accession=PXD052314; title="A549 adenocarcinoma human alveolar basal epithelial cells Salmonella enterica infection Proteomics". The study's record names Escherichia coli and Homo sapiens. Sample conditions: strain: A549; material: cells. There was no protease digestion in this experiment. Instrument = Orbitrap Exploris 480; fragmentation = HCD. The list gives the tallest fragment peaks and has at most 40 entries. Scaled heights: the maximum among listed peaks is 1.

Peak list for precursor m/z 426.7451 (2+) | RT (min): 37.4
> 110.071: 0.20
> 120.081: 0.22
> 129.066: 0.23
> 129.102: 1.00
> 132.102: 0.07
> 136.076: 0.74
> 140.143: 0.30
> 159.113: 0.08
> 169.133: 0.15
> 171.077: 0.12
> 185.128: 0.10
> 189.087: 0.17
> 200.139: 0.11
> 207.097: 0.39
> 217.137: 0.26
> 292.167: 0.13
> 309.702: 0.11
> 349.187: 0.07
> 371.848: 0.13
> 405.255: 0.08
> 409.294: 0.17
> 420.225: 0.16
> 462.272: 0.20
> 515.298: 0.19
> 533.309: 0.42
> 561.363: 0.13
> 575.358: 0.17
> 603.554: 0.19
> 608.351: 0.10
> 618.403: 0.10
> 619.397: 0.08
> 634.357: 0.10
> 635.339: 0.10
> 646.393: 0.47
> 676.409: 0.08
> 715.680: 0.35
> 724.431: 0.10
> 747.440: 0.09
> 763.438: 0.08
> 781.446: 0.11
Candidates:
1) AGYKILTS (99%)
Molecular formula: C39H65N9O12
Calculated mass: 851.4753 Da
Mass error: +0.4 ppm
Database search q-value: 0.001
Order not shown by the fragments: none
Assigned peaks:
> 110.071: 0.20 "unassigned"
> 120.081: 0.22 "unassigned"
> 129.066: 0.23 "b2"
> 129.102: 1.00 "unassigned"
> 132.102: 0.07 "unassigned"
> 136.076: 0.74 "Imm-Y"
> 140.143: 0.30 "unassigned"
> 159.113: 0.08 "unassigned"
> 169.133: 0.15 "unassigned"
> 171.077: 0.12 "unassigned"
> 185.128: 0.10 "unassigned"
> 189.087: 0.17 "y2-H2O"
> 200.139: 0.11 "unassigned"
> 207.097: 0.39 "y2"
> 217.137: 0.26 "unassigned"
> 292.167: 0.13 "int YK"
> 309.702: 0.11 "unassigned"
> 349.187: 0.07 "int GYK"
> 371.848: 0.13 "unassigned"
> 405.255: 0.08 "unassigned"
> 409.294: 0.17 "unassigned"
> 420.225: 0.16 "b4"
> 462.272: 0.20 "int GYKI"
> 515.298: 0.19 "b5-H2O"
> 533.309: 0.42 "b5"
> 561.363: 0.13 "y5"
> 575.358: 0.17 "unassigned"
> 603.554: 0.19 "unassigned"
> 608.351: 0.10 "unassigned"
> 618.403: 0.10 "a6"
> 619.397: 0.08 "unassigned"
> 634.357: 0.10 "unassigned"
> 635.339: 0.10 "unassigned"
> 646.393: 0.47 "b6"
> 676.409: 0.08 "unassigned"
> 715.680: 0.35 "unassigned"
> 724.431: 0.10 "y6"
> 747.440: 0.09 "b7"
> 763.438: 0.08 "y7-H2O"
> 781.446: 0.11 "y7"